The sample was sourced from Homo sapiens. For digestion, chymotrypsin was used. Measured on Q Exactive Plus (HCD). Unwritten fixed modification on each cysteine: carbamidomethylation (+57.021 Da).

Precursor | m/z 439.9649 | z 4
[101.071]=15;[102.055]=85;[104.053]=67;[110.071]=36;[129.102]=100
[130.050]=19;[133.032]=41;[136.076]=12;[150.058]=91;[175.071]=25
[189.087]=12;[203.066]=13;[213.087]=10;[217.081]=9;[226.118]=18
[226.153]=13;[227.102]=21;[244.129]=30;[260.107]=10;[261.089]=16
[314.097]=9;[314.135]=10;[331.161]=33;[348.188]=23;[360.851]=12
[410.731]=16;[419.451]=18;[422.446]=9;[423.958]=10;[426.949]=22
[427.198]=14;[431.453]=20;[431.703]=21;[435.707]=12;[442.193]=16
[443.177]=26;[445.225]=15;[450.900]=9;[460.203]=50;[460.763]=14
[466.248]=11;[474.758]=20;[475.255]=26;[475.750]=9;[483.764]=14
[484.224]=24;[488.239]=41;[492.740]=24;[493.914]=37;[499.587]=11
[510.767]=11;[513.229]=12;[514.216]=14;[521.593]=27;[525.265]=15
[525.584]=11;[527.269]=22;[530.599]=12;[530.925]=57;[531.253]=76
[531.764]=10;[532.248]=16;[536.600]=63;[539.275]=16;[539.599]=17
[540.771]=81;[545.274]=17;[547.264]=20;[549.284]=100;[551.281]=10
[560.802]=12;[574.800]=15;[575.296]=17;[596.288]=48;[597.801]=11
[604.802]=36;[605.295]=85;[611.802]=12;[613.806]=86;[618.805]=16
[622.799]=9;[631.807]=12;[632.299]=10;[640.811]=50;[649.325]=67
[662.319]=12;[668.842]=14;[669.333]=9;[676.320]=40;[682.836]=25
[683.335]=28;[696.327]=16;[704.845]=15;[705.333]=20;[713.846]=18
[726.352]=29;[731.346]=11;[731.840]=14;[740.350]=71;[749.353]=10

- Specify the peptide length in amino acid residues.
  14 amino acid residues.

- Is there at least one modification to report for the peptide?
  No, nothing to report.

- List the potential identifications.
  KDSEAELQRRHEQM
Conf.: 0.99

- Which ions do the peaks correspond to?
    101.071 Q immonium
  102.055 E immonium
  104.053 M immonium
  110.071 H immonium
  150.058 y1
  175.071 internal DS-CO
  189.087 internal SE-CO
  203.066 internal DS
  217.081 internal SE
  226.118 b2-H2O
  227.102 b2-NH3
  244.129 b2
  260.107 y2-H2O
  261.089 y2-NH3
  314.135 b3-NH3
  331.161 b3
  435.707 prec-NH3++++
  442.193 b4-H2O
  443.177 b4-NH3
  450.900 b11+++
  460.203 b4
  484.224 y7-NH3++
  492.740 y7++
  493.914 b12+++
  513.229 b5-H2O
  514.216 b5-NH3
  536.600 b13+++
  540.771 y8-NH3++
  549.284 y8++
  604.802 y9-H2O++
  605.295 y9-NH3++
  613.806 y9++
  640.811 y10-NH3++
  649.325 y10++
  704.845 y11-H2O++
  705.333 y11-NH3++
  713.846 y11++

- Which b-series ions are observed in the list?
  b2, b3, b4, b11, b12 and b13.

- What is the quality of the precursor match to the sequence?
  m/z (calc) = 439.9653; error = -1.0 ppm.

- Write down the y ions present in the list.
  y1, y7, y8, y9, y10 and y11.